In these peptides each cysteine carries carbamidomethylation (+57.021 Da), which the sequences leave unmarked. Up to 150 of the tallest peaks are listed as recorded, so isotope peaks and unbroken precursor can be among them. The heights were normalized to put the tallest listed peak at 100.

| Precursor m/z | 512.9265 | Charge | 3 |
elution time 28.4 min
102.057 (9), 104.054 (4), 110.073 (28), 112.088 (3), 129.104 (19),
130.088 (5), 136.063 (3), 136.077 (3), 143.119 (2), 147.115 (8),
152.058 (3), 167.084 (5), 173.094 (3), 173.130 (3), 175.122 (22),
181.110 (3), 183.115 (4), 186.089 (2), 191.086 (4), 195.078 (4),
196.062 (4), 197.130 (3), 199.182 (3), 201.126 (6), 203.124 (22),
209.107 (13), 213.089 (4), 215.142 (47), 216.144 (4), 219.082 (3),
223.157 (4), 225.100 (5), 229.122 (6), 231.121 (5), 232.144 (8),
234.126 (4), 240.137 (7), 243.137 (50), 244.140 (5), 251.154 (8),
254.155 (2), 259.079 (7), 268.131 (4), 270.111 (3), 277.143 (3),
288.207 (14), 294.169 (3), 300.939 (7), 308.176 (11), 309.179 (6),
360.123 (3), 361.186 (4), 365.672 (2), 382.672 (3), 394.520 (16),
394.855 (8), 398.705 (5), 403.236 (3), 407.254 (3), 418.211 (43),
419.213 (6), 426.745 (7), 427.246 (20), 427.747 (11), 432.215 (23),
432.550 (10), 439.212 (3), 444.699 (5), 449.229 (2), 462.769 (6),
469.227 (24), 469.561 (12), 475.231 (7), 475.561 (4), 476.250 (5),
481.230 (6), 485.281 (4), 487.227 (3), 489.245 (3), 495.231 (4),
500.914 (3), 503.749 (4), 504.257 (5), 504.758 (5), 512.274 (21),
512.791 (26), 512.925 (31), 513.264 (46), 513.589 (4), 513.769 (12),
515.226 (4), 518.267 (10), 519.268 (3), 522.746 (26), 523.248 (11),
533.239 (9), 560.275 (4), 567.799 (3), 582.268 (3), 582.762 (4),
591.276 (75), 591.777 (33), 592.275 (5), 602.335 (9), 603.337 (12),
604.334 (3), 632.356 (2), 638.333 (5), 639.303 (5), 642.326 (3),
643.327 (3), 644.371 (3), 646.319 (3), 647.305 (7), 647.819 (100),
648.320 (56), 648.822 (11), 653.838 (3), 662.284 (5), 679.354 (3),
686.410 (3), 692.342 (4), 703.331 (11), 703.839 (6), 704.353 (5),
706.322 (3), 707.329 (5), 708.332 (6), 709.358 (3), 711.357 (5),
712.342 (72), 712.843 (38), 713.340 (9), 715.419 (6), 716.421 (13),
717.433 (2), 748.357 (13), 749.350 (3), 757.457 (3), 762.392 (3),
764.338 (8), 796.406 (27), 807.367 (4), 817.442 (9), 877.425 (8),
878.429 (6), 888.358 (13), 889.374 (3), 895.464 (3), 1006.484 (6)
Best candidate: IEIHRPEEN[+0.9840]GGER
Certainty: very strong
Modified residues: deamidation on N9
Formula: C63H101N21O24
Monoisotopic mass: 1535.7328 Da
Explained intensity: 57%
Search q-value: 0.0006
Fragment assignments:
175.122  y1
361.186  y3
418.211  y4
533.239  y5
662.284  y6
444.699  y8^2+
522.746  y9^2+
591.276  y10^2+
394.520  y10^3+
647.819  y11^2+
432.215  y11^3+
712.342  y12^2+
475.231  y12^3+
243.137  b2
515.226  y5-18
582.268  y10-18^2+
582.762  y10-17^2+
639.303  y11-17^2+
703.331  y12-18^2+
632.356  b5-17
215.142  a2
512.925  precursor^3+
223.157  internal IH-28
251.154  internal IH
294.169  internal HR
407.254  internal IHR
102.057  E immonium
110.073  H immonium
112.088  R-17 immonium
216.144  a2 M+1
244.140  b2 M+1
394.855  y10^3+ M+1
419.213  y4 M+1
432.550  y11^3+ M+1
475.561  y12^3+ M+1
513.264  precursor^3+ M+1
523.248  y9^2+ M+1
591.777  y10^2+ M+1
592.275  y10^2+ M+2
648.320  y11^2+ M+1
648.822  y11^2+ M+2
703.839  y12-18^2+ M+1
712.843  y12^2+ M+1
713.340  y12^2+ M+2

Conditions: The sample: material: bacterial cells; medium: meat simulation medium; time: exponential growth phase. Protein cleavage by trypsin. The mass spectrometer used was Q Exactive HF-X, with HCD as the fragmentation method.